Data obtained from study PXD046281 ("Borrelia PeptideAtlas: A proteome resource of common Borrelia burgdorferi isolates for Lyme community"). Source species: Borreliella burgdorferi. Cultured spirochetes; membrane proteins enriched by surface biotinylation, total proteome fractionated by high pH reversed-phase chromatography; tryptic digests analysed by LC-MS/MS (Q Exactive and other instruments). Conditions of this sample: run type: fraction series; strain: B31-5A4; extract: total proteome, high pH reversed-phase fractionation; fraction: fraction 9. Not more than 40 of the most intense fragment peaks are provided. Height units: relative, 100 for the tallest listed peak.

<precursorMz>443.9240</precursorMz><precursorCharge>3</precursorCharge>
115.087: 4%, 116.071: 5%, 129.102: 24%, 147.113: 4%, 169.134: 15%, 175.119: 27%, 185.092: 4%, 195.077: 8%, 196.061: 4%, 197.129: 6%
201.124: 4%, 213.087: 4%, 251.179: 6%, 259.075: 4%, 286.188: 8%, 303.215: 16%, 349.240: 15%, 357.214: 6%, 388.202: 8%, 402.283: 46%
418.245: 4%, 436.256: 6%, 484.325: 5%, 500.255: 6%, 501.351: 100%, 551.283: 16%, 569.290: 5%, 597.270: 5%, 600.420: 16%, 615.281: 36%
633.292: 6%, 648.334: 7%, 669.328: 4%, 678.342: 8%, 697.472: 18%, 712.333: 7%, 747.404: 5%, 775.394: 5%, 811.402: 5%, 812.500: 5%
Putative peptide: EM(+15.99)KLDPVVVKR
Confidence in the match: 99%
Modifications: oxidation on M2 | Mass error: +1.2 ppm | Cleavages seen: 7 of 10 | Precursor neutral mass: 1328.750 Da | Order not fixed by the main ion series: E1-L4
Assignments: {"y4": 501.351, "y3": 402.283, "b5-H2O": 615.281, "y1": 175.119, "y6": 697.472, "y5": 600.420, "y2": 303.215, "y6++": 349.240, "internal-PV-CO": 169.134, "y2-NH3": 286.188, "b6-H2O": 712.333, "b4-H2O": 500.255, "internal-PV": 197.129, "b5": 633.292, "y4++": 251.179, "internal-KLD": 357.214, "b7-H2O": 811.402, "y4-NH3": 484.325, "b5-CH4SO": 569.290, "y7": 812.500, "b2-H2O": 259.075, "b2-CH4SO": 213.087}